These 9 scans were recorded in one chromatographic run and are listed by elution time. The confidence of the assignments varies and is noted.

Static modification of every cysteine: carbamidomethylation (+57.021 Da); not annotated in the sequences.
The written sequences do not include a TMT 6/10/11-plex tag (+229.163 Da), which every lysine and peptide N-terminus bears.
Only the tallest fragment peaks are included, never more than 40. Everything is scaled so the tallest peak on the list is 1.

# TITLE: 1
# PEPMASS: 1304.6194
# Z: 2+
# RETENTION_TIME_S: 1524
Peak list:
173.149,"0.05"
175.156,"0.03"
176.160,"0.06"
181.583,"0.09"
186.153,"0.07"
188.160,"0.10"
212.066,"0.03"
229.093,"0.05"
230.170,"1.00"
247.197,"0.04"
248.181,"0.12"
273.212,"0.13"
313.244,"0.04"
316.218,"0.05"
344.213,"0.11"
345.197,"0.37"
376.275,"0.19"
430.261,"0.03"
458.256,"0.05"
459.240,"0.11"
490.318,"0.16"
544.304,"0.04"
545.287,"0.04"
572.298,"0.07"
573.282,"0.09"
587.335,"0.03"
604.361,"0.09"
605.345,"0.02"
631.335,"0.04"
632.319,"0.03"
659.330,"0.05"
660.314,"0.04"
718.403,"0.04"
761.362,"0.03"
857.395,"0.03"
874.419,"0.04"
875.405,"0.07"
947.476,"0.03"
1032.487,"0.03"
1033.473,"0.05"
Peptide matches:
  N(+0.98)NNSTNTGINNSSNNNNNNK, 0.35
  NN(+0.98)NSTNTGINNSSNNNNNNK, 0.30
  NNN(+0.98)STNTGINNSSNNNNNNK, 0.25
Too few site-determining ions to place the modification firmly.
Source protein: PRE-binding protein (PF3D7_1011800, Q8IJS7)
Protein's organism: Plasmodium falciparum
Marked peaks for the first candidate:
230.170	tag ion
345.197	b1
376.275	y1
490.318	y2
459.240	b2
604.361	y3
573.282	b3
875.405	b6
1033.473	b8
660.314	b4
718.403	y4
545.287	a3
632.319	a4
587.335	y3-17
857.395	b6-18
761.362	b5

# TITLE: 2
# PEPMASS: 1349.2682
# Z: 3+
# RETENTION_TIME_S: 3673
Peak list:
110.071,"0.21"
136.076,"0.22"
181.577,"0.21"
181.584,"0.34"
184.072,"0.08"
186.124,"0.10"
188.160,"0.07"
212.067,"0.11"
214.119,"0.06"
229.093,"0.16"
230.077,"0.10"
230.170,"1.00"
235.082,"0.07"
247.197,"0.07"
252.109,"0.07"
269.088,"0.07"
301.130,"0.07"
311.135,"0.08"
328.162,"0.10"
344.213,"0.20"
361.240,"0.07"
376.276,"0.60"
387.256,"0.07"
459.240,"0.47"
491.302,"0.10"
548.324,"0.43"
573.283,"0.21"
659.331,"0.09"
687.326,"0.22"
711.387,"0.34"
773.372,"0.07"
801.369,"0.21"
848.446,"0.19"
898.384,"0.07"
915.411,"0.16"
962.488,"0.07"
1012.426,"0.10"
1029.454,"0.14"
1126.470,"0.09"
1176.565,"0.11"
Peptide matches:
  NDNNNNNNSTDGVYGNNVDNVNNVM(+15.99)MNHYGDK via the M+1 peak, 0.50
  NDNNNNNNSTDGVYGNNVDNVNNVMM(+15.99)NHYGDK via the M+1 peak, 0.35
  anything else, 0.15
Too few site-determining ions to place the modification firmly.
Source protein: Transcriptional coactivator ADA2 (PF3D7_1014600, Q8IJP9)
Protein's organism: Plasmodium falciparum
Marked peaks for the first candidate:
230.170	tag ion
376.276	y1
459.240	b2
548.324	y3
711.387	y4
687.326	b4
136.076	Imm-Y
573.283	b3
110.071	Imm-H
801.369	b5
344.213	b1
848.446	y5
915.411	b6
229.093	NN internal
1029.454	b7
1176.565	y8-64
186.124	NV-28 internal
491.302	y2
230.077	DN internal
1012.426	b7-17
328.162	NNV internal
659.331	a4
1126.470	b8-17
898.384	b6-17
962.488	y6
301.130	HY internal
252.109	NH internal
773.372	a5
214.119	NV internal

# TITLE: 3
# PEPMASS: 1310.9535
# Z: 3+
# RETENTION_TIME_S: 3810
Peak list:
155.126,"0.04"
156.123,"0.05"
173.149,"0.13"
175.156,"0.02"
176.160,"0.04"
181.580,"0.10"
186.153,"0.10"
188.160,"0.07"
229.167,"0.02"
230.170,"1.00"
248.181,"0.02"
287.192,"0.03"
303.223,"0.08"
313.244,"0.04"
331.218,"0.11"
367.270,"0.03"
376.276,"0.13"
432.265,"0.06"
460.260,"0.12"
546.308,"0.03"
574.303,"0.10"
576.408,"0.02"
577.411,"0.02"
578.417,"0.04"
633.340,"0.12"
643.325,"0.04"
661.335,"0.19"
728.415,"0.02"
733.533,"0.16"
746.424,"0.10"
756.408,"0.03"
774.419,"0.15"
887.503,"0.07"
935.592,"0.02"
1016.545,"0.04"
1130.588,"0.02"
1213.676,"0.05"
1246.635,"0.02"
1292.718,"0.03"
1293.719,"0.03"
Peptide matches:
  TENSLLENNS(+79.97)NENKS(+79.97)ETDNENSDKK via the M+1 peak, 0.45
  TENSLLENNS(+79.97)NENKSET(+79.97)DNENSDKK via the M+1 peak, 0.30
  TENSLLENNSNENKS(+79.97)ET(+79.97)DNENSDKK via the M+1 peak, 0.20
Too few site-determining ions to place the modification firmly.
Source protein: Tetratricopeptide repeat protein, putative (PF3D7_1241900, Q8I510)
Protein's organism: Plasmodium falciparum
Marked peaks for the first candidate:
230.170	tag ion
661.335	b4
733.533	y2
774.419	b5
376.276	y1
460.260	b2
633.340	a4
331.218	b1
574.303	b3
746.424	a5
303.223	a1
887.503	b6
432.265	a2
1016.545	b7
643.325	b4-18
546.308	a3
367.270	y2(2+)
1293.719	y7 13C
1292.718	y7
756.408	b5-18
935.592	y4
1130.588	b8

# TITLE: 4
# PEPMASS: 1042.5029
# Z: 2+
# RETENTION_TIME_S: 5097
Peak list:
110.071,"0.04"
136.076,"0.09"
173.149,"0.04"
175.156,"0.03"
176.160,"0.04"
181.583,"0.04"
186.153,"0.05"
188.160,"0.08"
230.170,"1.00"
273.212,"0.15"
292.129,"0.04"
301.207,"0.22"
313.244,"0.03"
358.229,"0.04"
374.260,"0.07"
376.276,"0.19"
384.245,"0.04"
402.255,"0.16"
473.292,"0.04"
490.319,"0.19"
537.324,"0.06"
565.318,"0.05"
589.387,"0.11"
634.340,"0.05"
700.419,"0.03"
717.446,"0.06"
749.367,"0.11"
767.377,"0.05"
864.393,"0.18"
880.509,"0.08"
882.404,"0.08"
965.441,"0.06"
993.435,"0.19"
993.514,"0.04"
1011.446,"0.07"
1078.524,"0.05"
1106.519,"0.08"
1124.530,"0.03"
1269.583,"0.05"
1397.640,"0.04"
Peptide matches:
  ATYS(+79.97)DDEIYQVNK, 0.99
Cleavages seen: 8 of 12
Source protein: BOS complex subunit TMEM147 (PF3D7_1007000, Q8IJX1)
Protein's organism: Plasmodium falciparum
Marked peaks:
230.170	tag ion
301.207	b1
993.435	b7-98
376.276	y1
490.319	y2
864.393	b6-98
402.255	b2
273.212	a1
589.387	y3
749.367	b5-98
136.076	Imm-Y
880.509	y5
1106.519	b8-98
374.260	a2
717.446	y4
537.324	a3
1269.583	b9-98
565.318	b3
634.340	b4-98
1397.640	b10-98
292.129	YQ internal
993.514	precursor-98(2+)
384.245	b2-18
473.292	y2-17
700.419	y4-17

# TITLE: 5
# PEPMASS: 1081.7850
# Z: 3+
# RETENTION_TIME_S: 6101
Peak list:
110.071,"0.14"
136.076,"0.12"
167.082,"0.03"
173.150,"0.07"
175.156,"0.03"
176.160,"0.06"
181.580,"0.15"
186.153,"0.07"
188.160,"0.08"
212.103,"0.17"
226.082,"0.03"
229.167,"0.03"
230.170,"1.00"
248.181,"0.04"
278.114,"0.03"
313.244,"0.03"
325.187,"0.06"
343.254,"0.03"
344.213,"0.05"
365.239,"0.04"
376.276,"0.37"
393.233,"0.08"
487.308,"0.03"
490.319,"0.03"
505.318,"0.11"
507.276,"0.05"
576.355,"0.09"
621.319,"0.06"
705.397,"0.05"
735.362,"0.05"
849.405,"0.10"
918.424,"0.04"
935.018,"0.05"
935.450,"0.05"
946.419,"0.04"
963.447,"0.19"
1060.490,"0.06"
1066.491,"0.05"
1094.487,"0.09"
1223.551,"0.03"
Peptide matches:
  YNNNNNMPNIYNQYS(+79.97)S(+79.97)GCEAEK via the M+1 peak, 0.40
  YNNNNNMPNIYNQY(+79.97)SS(+79.97)GCEAEK via the M+1 peak, 0.20
  YNNNNNMPNIYNQY(+79.97)S(+79.97)SGCEAEK via the M+1 peak, 0.15
  YNNNNNMPNIY(+79.97)NQYSS(+79.97)GCEAEK via the M+1 peak, 0.10
  anything else, 0.15
Too few site-determining ions to place the modification firmly.
Source protein: Uncharacterized protein (PF3D7_1349500, A0A5K1K9F8)
Protein's organism: Plasmodium falciparum
Marked peaks for the first candidate:
230.170	tag ion
376.276	y1
963.447	b6
136.076	Imm-Y
505.318	y2
849.405	b5
1094.487	b7
576.355	y3
393.233	b1
325.187	PNI internal
621.319	b3
507.276	b2
735.362	b4
935.450	a6
1066.491	a7
705.397	y4
946.419	b6-17
365.239	a1
487.308	y2-18

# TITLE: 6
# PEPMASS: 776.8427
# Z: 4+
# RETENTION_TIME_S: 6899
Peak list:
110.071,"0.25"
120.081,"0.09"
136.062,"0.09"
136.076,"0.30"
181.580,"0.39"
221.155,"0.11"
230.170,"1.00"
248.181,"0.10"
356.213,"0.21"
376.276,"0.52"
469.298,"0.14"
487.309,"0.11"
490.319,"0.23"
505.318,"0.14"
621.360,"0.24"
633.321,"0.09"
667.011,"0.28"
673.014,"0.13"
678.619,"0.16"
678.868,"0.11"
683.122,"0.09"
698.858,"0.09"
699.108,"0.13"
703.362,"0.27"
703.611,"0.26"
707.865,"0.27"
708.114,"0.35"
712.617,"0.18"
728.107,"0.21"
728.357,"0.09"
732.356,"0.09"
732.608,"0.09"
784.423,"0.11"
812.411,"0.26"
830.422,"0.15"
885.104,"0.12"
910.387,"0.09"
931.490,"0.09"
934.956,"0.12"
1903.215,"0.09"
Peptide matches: no peptide assigned

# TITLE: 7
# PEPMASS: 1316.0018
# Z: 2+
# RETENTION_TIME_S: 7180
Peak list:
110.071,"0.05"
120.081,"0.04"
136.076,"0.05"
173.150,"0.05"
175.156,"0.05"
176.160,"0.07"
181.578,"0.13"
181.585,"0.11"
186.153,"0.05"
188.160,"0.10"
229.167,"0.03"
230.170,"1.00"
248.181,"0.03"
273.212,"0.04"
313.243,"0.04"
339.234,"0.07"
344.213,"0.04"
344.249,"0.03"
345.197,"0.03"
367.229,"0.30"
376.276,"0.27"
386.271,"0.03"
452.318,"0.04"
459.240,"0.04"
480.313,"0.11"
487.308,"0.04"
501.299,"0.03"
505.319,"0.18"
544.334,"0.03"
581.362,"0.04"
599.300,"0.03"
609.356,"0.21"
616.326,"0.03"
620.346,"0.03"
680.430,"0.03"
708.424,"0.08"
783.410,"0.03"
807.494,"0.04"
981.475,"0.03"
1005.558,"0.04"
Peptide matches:
  HIEVVT(+79.97)DS(+79.97)S(+79.97)DS(+79.97)EYDEK, 0.95
Cleavages seen: 9 of 15
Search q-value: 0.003
Source protein: Uncharacterized protein (PF3D7_0813000, A0A5K1K7Z9)
Protein's organism: Plasmodium falciparum
Marked peaks:
230.170	tag ion
367.229	b1
376.276	y1
609.356	b3
505.319	y2
480.313	b2
708.424	b4
339.234	a1
110.071	Imm-H
136.076	Imm-Y
807.494	b5
487.308	y2-18
452.318	a2
581.362	a3
1005.558	b7-98
783.410	y4
620.346	y3
680.430	a4
981.475	y6-98

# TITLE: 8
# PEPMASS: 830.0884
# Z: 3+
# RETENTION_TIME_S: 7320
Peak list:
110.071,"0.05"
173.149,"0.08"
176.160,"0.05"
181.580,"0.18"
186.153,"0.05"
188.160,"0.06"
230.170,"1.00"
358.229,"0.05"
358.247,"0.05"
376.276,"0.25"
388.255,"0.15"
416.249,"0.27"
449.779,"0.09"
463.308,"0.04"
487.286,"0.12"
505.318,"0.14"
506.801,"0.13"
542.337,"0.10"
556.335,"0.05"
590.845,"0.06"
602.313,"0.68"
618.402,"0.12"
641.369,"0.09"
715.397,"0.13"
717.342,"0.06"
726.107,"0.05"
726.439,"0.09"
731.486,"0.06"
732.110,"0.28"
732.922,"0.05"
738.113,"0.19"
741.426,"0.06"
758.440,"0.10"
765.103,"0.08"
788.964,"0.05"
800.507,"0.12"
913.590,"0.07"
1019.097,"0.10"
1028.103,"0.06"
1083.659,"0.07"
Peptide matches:
  QKNS(+79.97)NVS(+79.97)TLS(+79.97)LLEK, 0.60
  QKNS(+79.97)NVST(+79.97)LS(+79.97)LLEK, 0.35
Too few site-determining ions to place the modification firmly.
Source protein: Histone chaperone domain-containing protein (PF3D7_1140200, Q8IHW3)
Protein's organism: Plasmodium falciparum
Marked peaks for the first candidate:
230.170	tag ion
376.276	y1
505.318	y2
506.801	b5-98(2+)
800.507	y5-98
618.402	y3
449.779	b4-98(2+)
913.590	y6-98
731.486	y4
556.335	b6-98(2+)
358.229	b1
358.247	b2(2+)

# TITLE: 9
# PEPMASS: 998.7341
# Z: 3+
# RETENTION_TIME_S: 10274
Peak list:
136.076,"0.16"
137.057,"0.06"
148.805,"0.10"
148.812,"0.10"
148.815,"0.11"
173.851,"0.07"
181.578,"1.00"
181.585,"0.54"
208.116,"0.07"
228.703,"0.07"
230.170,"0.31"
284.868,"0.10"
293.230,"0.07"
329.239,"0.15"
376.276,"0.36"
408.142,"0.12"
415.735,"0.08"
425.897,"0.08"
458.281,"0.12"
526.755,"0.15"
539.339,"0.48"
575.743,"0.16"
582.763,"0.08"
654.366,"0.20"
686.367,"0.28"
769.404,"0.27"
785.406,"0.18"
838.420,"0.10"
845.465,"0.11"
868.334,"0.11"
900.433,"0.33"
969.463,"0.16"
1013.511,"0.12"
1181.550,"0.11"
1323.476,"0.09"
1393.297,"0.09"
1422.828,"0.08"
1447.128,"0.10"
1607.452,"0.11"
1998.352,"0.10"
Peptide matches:
  VENNT(+79.97)S(+79.97)MT(+79.97)EYEDVIDMDYK, 0.40
  VENNT(+79.97)S(+79.97)MTEY(+79.97)EDVIDMDYK, 0.25
  VENNT(+79.97)SMT(+79.97)EY(+79.97)EDVIDMDYK, 0.25
  VENNTS(+79.97)MT(+79.97)EY(+79.97)EDVIDMDYK, 0.10
Too few site-determining ions to place the modification firmly.
Source protein: Uncharacterized protein (PF3D7_1237900, Q8I544)
Protein's organism: Plasmodium falciparum
Marked peaks for the first candidate:
539.339	y2
376.276	y1
900.433	y5
230.170	tag ion
686.367	b4
769.404	b5-98
654.366	y3
785.406	y4
136.076	Imm-Y
329.239	b1
458.281	b2
408.142	YED internal
1013.511	y6

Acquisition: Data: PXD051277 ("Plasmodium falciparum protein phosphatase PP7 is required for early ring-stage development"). The sample was prepared from Plasmodium falciparum 3D7. Conditions of this sample: strain: 3D7 DiCre PP7-HA:loxP; material: schizonts (saponin-lysed parasite pellet); medium: RPMI 1640 with Albumax II in human erythrocytes; extract: SMOAC phosphopeptide enrichment, basic reversed-phase fractionation; tmt channels: vehicle (DMSO) vs rapamycin-induced PP7 disruption, 5 each; fraction: fraction 4. The protein sample was treated with trypsin for digestion. The instrument was Orbitrap Eclipse, and the fragmentation method was HCD.